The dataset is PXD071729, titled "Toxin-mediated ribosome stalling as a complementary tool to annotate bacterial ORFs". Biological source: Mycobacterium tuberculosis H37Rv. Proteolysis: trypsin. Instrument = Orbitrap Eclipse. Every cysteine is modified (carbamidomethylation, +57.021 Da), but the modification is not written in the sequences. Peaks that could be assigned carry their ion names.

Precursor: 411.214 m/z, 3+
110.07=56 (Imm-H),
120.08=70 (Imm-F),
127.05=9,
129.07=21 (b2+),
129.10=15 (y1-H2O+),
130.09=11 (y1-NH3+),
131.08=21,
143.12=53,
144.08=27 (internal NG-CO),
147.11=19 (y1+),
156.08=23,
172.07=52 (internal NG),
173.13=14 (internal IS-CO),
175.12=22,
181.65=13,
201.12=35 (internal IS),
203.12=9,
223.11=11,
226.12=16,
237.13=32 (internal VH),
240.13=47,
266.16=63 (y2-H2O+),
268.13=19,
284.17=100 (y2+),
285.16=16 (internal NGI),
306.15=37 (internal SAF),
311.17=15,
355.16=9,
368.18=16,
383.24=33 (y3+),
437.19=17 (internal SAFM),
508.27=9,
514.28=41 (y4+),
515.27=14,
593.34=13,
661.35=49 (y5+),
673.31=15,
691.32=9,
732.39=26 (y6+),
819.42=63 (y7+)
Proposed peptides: {"GANGISAFMVHK": "very strong, 99%"}
Modifications: none
Molecular formula: C54H86N16O15S
Theoretical neutral mass: 1230.6179 Da
Share of listed intensity explained: 70%
Source protein: Probable acyl-CoA dehydrogenase FadE25 (fadE25, P9WQG1)
Protein positions: 186-197
Stretches of unproven order: G1-A2, N3-I5